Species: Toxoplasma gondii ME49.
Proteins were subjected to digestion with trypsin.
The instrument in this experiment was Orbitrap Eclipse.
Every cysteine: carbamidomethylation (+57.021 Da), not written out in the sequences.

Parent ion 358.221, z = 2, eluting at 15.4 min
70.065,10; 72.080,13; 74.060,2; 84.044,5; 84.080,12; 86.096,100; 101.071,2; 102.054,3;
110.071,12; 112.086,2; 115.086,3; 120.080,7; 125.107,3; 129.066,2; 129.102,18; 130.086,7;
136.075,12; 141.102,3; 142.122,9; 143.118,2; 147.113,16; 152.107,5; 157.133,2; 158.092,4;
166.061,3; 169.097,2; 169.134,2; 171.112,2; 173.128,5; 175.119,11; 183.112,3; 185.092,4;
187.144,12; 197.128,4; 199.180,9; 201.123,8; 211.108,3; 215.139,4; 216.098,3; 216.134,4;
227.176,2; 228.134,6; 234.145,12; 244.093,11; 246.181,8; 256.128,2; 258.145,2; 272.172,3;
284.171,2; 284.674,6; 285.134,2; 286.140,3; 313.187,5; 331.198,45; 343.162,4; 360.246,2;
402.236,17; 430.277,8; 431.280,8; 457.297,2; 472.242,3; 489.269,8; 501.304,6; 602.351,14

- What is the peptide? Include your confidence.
  LTVAPSK, very strong, 99%

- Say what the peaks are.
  {"147.113": "y1 +K", "234.145": "y2 +S", "331.198": "y3 +P", "402.236": "y4 +A", "501.304": "y5 +V", "602.351": "y6 +T", "215.139": "b2 +LT", "129.102": "y1-H2O", "130.086": "y1-NH3", "216.134": "y2-H2O", "313.187": "y3-H2O", "197.128": "b2-H2O", "187.144": "a2", "141.102": "AP-CO internal", "143.118": "VA-CO internal", "169.097": "AP internal", "171.112": "VA internal", "173.128": "TV-CO internal", "183.112": "TV-H2O internal", "185.092": "PS internal", "201.123": "TV internal", "256.128": "APS internal", "70.065": "imm. P", "72.080": "imm. V", "74.060": "imm. T", "84.080": "imm. K-NH3", "86.096": "imm. L/I"}

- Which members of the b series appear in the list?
  b2.

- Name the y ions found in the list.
  y1, y2, y3, y4, y5 and y6.

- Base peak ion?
  m/z: 86.096 | Ion: imm. L/I | Description: the immonium ion of leucine or isoleucine

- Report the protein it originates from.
  Bacterial alpha-2-macroglobulin MG10 domain-containing protein (TGME49_215910, A0A125YHY7), residues 1294 to 1300.